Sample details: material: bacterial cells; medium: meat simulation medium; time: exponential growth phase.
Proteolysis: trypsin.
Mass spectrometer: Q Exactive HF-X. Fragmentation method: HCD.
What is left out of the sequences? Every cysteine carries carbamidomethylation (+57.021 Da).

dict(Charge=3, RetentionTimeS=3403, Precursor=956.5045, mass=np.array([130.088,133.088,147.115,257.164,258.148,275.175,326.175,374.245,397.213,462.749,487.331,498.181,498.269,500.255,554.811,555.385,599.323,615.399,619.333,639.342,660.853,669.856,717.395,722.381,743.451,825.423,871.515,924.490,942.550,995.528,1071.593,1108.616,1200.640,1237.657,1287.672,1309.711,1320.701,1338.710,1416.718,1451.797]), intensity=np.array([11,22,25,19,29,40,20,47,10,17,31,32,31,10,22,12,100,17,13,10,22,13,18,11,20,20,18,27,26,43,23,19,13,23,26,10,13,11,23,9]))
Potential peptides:
* RDEVVPEVALETIESEEAQQQLVQK (confidence 99%)
Elemental formula: C122H203N33O46; Explained intensity: 89%; Protein: Nucleoid occlusion protein (noc, A0A2R8A4P8); Organism: Carnobacterium divergens; Order taken from the database: R1-V4, P6-E7
Assigned peaks:
| m/z | ion |
|---|---|
| 147.115 | y1 |
| 275.175 | y2 |
| 374.245 | y3 |
| 487.331 | y4 |
| 743.451 | y6 |
| 871.515 | y7 |
| 942.550 | y8 |
| 1071.593 | y9 |
| 1200.640 | y10 |
| 1287.672 | y11 |
| 1416.718 | y12 |
| 500.255 | b4 |
| 599.323 | b5 |
| 825.423 | b7 |
| 924.490 | b8 |
| 462.749 | b8^2 |
| 995.528 | b9 |
| 498.269 | b9^2 |
| 1108.616 | b10 |
| 554.811 | b10^2 |
| 1237.657 | b11 |
| 619.333 | b11^2 |
| 1338.710 | b12 |
| 669.856 | b12^2 |
| 1451.797 | b13 |
| 130.088 | y1-17 |
| 257.164 | y2-18 |
| 258.148 | y2-17 |
| 1320.701 | b12-18 |
| 660.853 | b12-18^2 |
| 717.395 | b13-18^2 |
| 326.175 | int(VPE) |
| 397.213 | int(PEVA) |
| 639.342 | int(PEVALE) |